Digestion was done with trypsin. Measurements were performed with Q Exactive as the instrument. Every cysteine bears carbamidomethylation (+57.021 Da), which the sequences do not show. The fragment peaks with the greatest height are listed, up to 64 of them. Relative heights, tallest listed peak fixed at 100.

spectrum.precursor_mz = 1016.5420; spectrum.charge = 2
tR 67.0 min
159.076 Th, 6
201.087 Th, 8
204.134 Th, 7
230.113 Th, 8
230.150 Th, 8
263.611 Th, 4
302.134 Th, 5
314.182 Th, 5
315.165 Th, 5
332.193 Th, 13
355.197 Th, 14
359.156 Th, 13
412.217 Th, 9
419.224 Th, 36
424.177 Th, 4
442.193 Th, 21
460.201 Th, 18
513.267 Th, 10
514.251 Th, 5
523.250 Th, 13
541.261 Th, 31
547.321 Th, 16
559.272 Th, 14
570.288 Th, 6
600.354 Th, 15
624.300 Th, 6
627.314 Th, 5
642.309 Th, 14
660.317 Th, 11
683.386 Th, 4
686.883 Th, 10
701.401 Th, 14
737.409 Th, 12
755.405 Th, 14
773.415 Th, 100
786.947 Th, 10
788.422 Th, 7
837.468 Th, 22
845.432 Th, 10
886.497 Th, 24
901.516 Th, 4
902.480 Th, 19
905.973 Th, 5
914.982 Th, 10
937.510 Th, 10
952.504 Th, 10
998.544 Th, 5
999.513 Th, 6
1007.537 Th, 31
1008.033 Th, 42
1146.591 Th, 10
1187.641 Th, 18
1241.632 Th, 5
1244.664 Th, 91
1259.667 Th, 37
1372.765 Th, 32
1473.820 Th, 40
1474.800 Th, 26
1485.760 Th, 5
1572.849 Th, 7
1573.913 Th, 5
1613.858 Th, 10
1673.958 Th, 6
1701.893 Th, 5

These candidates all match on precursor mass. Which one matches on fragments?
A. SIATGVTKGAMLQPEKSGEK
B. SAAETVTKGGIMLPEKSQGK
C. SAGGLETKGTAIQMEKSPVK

Answer: B

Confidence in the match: very strong
What each peak is: 204.134 -> y_2+, 332.193 -> y_3+, 419.224 -> y_4+, 547.321 -> y_5+, 773.415 -> y_7+, 886.497 -> y_8+, 1187.641 -> y_11+, 1244.664 -> y_12+, 1372.765 -> y_13+, 686.883 -> y_13++, 1473.820 -> y_14+, 737.409 -> y_14++, 786.947 -> y_15++, 837.468 -> y_16++, 937.510 -> y_18++, 159.076 -> b_2+, 230.113 -> b_3+, 359.156 -> b_4+, 460.201 -> b_5+, 559.272 -> b_6+, 660.317 -> b_7+, 788.422 -> b_8+, 845.432 -> b_9+, 1146.591 -> b_12+, 1259.667 -> b_13+, 1485.760 -> b_15+, 1613.858 -> b_16+, 914.982 -> b_18++, 314.182 -> y_3-H2O+, 315.165 -> y_3-NH3+, 755.405 -> y_7-H2O+, 999.513 -> y_9-H2O+, 442.193 -> b_5-H2O+, 541.261 -> b_6-H2O+, 642.309 -> b_7-H2O+, 905.973 -> b_18-H2O++, 1007.537 -> precursor-H2O++, 1008.033 -> precursor-NH3++, 201.087 -> internal AE, 230.150 -> internal TK, 302.134 -> internal AET, 355.197 -> internal PEK, 570.288 -> internal PEKSQ, 627.314 -> internal PEKSQG